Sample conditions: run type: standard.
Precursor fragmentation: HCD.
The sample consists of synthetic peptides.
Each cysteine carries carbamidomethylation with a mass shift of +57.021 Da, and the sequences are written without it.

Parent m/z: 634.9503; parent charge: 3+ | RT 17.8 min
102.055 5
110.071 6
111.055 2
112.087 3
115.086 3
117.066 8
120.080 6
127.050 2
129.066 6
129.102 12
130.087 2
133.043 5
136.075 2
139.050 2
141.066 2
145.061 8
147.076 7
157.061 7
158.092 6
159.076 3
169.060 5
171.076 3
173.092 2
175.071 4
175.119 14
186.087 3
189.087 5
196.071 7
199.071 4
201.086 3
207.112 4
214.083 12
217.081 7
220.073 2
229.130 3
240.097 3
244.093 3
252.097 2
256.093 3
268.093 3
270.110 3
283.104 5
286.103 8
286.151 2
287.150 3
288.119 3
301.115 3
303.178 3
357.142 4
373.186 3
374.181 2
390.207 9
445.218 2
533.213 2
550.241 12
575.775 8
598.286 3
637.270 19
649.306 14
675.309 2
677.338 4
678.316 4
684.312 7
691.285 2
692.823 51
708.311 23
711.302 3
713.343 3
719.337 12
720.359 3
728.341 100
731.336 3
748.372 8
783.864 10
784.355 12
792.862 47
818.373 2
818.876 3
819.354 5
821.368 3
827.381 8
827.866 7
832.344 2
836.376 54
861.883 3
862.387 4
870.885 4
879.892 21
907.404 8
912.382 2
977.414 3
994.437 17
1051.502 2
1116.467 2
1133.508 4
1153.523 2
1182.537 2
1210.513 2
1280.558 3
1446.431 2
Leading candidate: GSSSEASFRSAQASCSGAR
Certainty: 0.99
Molecular formula: C73H119N27O31S | Explained intensity: 71% | Observed mass: 1901.829 Da | Residues whose order the peaks leave open: G1-S2, A11-Q12, G17-A18
Assignments: 175.12 [y1] | 303.18 [y3] | 390.21 [y4] | 550.24 [y5] | 637.27 [y6] | 708.31 [y7] | 907.40 [y9] | 994.44 [y10] | 575.78 [y11^2] | 649.31 [y12^2] | 692.82 [y13^2] | 728.34 [y14^2] | 792.86 [y15^2] | 879.89 [y17^2] | 145.06 [b2] | 158.09 [y1-17] | 229.13 [y2-17] | 286.15 [y3-17] | 373.19 [y4-17] | 533.21 [y5-17] | 691.29 [y7-17] | 977.41 [y10-17] | 1133.51 [y11-17] | 684.31 [y13-17^2] | 719.34 [y14-18^2] | 783.86 [y15-18^2] | 784.36 [y15-17^2] | 827.38 [y16-18^2] | 827.87 [y16-17^2] | 870.89 [y17-18^2] | 127.05 [b2-18] | 214.08 [b3-18] | 301.12 [b4-18] | 117.07 [a2] | 129.07 [internal-GA] | 141.07 [internal-AS-18] | 147.08 [internal-SS-28] | 157.06 [internal-SS-18] | 159.08 [internal-AS] | 173.09 [internal-EA-28] | 175.07 [internal-SS] | 189.09 [internal-SE-28] | 199.07 [internal-SE-18] | 201.09 [internal-EA] | 217.08 [internal-SE] | 270.11 [internal-SEA-18] | 288.12 [internal-SEA] | 102.06 [immonium E] | 112.09 [immonium R-17] | 120.08 [immonium F] | 133.04 [immonium C(cam)]